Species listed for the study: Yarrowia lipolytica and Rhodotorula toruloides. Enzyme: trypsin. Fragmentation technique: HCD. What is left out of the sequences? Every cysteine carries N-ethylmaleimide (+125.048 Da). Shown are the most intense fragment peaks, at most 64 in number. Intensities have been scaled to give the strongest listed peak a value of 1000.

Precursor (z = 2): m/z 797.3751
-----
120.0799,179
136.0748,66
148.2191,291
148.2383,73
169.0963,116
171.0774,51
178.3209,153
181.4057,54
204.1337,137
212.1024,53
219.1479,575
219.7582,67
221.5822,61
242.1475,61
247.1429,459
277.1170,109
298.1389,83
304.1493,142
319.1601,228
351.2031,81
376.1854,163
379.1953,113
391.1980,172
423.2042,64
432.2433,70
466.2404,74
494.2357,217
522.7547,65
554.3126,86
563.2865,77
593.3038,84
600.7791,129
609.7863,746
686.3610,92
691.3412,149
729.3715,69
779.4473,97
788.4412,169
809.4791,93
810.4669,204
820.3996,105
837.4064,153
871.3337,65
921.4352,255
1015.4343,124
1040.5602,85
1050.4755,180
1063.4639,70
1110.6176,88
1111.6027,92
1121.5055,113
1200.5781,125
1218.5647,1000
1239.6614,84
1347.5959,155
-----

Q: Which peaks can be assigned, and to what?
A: 204.1337 -> y2, 319.1601 -> y3, 432.2433 -> y4, 563.2865 -> y5, 691.3412 -> y7, 921.4352 -> y9, 1050.4755 -> y10, 1121.5055 -> y11, 1218.5647 -> y12, 609.7863 -> y12(2+), 1347.5959 -> y13, 247.1429 -> b2, 376.1854 -> b3, 600.7791 -> y12-18(2+), 219.1479 -> a2, 169.0963 -> int PA, 277.1170 -> int FE, 298.1389 -> int EPA, 120.0799 -> F immonium

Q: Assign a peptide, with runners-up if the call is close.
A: VFEPAETEGAMLDGK - 99%

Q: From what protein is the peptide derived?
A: BY PROTMAP: gi|342320931|gb|EGU12869.1| Proteophosphoglycan ppg4 [Rhodotorula glutinis ATCC 204091] (FGENESH: predicted gene_5.295, A0A0K3CAW4, Rhodotorula toruloides), residues 580 to 594 (other genes whose proteins hold it: 1).

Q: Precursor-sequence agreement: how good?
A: From the calculated m/z, 797.3769, an error of -2.2 ppm follows.